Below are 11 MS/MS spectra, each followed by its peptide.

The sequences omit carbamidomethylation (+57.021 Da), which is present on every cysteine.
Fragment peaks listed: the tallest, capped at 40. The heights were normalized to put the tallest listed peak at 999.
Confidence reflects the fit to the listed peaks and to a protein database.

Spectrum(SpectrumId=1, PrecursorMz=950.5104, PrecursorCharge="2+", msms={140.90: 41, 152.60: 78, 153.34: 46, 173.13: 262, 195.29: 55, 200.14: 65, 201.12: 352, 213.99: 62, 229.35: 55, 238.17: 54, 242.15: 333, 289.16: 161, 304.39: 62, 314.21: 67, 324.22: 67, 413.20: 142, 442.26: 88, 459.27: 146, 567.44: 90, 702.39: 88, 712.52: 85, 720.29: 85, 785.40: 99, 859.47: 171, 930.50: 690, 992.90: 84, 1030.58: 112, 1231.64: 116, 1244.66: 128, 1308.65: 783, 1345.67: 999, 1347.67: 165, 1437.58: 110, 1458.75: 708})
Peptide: TVLQIDNSVASALEGINR (0.90)
Intensity explained: 61%
Marked peaks:
289.16: y2
459.27: y4
859.47: y8
930.50: y9
1345.67: y13
1458.75: y14
201.12: b2
314.21: b3
442.26: b4
785.40: y15-17(2+)
173.13: a2
242.15: internal LQ

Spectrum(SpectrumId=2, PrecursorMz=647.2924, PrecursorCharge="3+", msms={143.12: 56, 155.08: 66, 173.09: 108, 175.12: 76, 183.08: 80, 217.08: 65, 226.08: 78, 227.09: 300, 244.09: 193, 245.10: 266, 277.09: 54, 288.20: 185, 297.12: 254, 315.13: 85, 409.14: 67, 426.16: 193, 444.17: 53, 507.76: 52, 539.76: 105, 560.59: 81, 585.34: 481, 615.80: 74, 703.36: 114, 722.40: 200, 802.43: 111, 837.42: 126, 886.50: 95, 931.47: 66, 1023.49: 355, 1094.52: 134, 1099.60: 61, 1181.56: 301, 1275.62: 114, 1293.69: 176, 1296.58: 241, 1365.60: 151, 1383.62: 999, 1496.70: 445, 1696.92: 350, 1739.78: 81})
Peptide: EANELSDSAGEDHPAELR (0.99)
Intensity explained: 68%
Marked peaks:
175.12: y1
288.20: y2
585.34: y5
722.40: y6
837.42: y7
1023.49: y9
1094.52: y10
1181.56: y11
1296.58: y12
1383.62: y13
1496.70: y14
1739.78: y16
315.13: b3
444.17: b4
1365.60: y13-18
183.08: b2-18
297.12: b3-18
426.16: b4-18
173.09: a2
226.08: internal NE-18
244.09: internal NE

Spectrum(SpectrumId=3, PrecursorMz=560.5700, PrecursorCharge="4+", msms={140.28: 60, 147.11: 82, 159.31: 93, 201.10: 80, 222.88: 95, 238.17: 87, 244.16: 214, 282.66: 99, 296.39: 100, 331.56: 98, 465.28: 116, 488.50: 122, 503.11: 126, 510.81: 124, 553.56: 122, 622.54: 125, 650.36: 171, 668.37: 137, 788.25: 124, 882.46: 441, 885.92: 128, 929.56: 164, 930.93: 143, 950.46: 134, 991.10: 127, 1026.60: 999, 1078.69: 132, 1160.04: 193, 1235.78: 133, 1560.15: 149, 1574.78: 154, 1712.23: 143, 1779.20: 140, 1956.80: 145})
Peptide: RPLEATVDLAFPPGALHPLPK (0.90)
Intensity explained: 42%
Marked peaks:
147.11: y1
244.16: y2
929.56: y9
465.28: y9(2+)
1026.60: y10
668.37: b6
882.46: b8
650.36: b6-18

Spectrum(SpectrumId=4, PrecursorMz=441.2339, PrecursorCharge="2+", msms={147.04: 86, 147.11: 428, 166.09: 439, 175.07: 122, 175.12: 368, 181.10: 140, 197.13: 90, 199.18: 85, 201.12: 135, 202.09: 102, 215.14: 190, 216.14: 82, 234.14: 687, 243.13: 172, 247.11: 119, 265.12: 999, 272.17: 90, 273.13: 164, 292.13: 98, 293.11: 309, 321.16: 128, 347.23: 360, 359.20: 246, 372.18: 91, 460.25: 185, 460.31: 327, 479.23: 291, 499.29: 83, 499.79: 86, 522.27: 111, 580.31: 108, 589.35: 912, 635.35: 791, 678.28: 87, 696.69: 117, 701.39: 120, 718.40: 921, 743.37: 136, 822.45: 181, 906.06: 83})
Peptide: YEELLSK (0.99)
Intensity explained: 55%
Marked peaks:
147.11: y1
234.14: y2
347.23: y3
460.31: y4
589.35: y5
718.40: y6
293.11: b2
216.14: y2-18
265.12: a2
201.12: internal LS
215.14: internal EL-28
243.13: internal EL
372.18: internal EEL

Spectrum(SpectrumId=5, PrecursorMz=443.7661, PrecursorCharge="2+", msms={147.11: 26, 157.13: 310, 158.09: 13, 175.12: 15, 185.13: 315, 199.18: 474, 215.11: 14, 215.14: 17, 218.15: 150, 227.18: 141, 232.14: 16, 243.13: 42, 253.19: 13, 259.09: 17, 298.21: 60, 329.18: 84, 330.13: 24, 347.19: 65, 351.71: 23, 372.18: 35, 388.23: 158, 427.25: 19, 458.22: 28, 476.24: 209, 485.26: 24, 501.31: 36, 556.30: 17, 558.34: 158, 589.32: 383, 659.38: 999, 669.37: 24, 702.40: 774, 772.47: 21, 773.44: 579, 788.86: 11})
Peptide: IALLEEAK (0.95) or LALLEEAK (0.05)
These differ only by I and L, which have the same mass.
Intensity explained: 72%
Marked peaks for the leading candidate:
147.11: y1
218.15: y2
347.19: y3
476.24: y4
589.32: y5
702.40: y6
351.71: y6(2+)
773.44: y7
185.13: b2
298.21: b3
329.18: y3-18
458.22: y4-18
157.13: a2
199.18: internal LL-28
215.14: internal LE-28
227.18: internal LL
243.13: internal LE
259.09: internal EE
330.13: internal EEA
372.18: internal LEE
427.25: internal ALLE
485.26: internal LLEE

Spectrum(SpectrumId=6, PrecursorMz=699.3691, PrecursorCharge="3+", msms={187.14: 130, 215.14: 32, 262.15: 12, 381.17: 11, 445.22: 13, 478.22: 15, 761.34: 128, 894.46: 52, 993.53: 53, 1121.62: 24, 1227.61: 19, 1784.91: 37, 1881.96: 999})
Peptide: TLPGMNRPIQVKPADSESR (0.90)
Intensity explained: 90%
Marked peaks:
262.15: y2
478.22: y4
761.34: y7
381.17: y7(2+)
445.22: y8(2+)
1784.91: y16
1881.96: y17
215.14: b2
187.14: a2

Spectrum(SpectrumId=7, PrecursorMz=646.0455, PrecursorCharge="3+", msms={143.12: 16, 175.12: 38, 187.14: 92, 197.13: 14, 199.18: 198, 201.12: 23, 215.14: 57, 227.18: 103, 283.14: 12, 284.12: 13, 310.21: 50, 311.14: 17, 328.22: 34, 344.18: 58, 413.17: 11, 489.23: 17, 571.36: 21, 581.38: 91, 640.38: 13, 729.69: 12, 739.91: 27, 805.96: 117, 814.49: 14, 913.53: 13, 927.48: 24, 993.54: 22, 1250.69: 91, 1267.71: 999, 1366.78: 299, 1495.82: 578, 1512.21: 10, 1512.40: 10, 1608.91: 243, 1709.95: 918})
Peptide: LLTLEVPGVAESRPSVLR (0.90)
Intensity explained: 90%
Marked peaks:
175.12: y1
571.36: y5
814.49: y7
1267.71: y12
1366.78: y13
1495.82: y14
1608.91: y15
1709.95: y16
227.18: b2
328.22: b3
1250.69: y12-17
310.21: b3-18
199.18: a2
640.38: precursor-17(3+)
187.14: internal LT-28
197.13: internal VP
215.14: internal LT
344.18: internal TLE

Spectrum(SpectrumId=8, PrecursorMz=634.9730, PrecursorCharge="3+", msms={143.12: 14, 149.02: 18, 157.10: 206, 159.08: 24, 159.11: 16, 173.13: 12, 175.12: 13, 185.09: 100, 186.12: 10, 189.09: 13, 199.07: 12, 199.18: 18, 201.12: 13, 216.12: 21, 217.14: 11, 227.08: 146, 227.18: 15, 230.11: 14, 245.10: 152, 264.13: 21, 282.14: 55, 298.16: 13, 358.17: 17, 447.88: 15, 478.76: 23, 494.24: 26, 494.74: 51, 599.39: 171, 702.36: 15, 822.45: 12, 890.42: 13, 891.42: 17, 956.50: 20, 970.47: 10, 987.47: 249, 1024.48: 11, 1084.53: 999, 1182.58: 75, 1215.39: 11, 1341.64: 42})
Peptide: SAAQKPSSSGSPAQGIESVD (0.90)
Intensity explained: 6%
Marked peaks:
159.08: b2
230.11: b3
358.17: b4
494.74: b11(2+)
1341.64: b15

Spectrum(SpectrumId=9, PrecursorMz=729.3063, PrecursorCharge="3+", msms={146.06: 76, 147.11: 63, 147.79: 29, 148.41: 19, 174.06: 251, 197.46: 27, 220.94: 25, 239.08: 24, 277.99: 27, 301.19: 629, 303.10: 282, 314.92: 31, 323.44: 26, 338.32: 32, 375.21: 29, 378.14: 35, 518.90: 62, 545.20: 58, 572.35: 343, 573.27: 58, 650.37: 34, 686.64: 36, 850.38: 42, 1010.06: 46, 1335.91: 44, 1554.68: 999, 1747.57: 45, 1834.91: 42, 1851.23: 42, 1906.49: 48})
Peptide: [+42.0106]-MEANGSPGTSGSANDSQHDPGK (0.90)
Intensity explained: 67%
Marked peaks:
147.11: y1
301.19: y3
1554.68: y16
174.06: b1
303.10: b2
545.20: b5
146.06: a1

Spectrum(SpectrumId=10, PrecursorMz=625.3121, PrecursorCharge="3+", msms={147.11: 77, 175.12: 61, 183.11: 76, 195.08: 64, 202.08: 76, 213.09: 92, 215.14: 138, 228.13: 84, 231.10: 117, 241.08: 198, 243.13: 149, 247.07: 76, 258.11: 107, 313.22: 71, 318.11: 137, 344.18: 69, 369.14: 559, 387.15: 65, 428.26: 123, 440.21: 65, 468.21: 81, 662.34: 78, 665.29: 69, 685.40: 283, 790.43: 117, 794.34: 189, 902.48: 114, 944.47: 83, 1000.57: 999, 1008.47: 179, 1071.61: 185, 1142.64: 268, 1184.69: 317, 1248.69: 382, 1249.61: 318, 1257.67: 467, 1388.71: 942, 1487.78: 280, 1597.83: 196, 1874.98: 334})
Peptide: EEQVMDAAPIKEEGSLK (0.99)
Intensity explained: 61%
Marked peaks:
147.11: y1
662.34: y6
790.43: y7
1000.57: y9
1071.61: y10
1142.64: y11
1257.67: y12
1388.71: y13
1487.78: y14
387.15: b3
1597.83: y15-18
241.08: b2-18
369.14: b3-18
468.21: b4-18
231.10: a2
228.13: internal QV
247.07: internal MD
258.11: internal EQ
318.11: internal MDA

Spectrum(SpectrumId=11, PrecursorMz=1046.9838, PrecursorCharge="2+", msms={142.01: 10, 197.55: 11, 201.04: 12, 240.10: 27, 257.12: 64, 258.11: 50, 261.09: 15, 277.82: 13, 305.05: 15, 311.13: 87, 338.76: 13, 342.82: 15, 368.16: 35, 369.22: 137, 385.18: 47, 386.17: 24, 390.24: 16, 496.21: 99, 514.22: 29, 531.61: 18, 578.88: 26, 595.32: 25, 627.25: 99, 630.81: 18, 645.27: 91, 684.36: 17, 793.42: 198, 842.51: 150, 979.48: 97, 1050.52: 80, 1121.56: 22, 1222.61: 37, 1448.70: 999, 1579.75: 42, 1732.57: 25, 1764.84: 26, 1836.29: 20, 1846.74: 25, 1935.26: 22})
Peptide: EQAGQMPETAAGEPTPEPPR (0.99)
Intensity explained: 84%
Marked peaks:
369.22: y3
595.32: y5
793.42: y7
979.48: y9
1050.52: y10
1121.56: y11
1222.61: y12
1448.70: y14
1579.75: y15
1764.84: y17
258.11: b2
386.17: b4
514.22: b5
645.27: b6
240.10: b2-18
311.13: b3-18
368.16: b4-18
496.21: b5-18
627.25: b6-18
257.12: internal QAG
385.18: internal QAGQ

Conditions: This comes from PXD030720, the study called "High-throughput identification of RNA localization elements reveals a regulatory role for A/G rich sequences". Sample source (organism): Mus musculus. Digestion was done with trypsin. Measured on Q Exactive HF. The peak lists were processed by MaxQuant, which moves fragments of known charge to their 1+ m/z.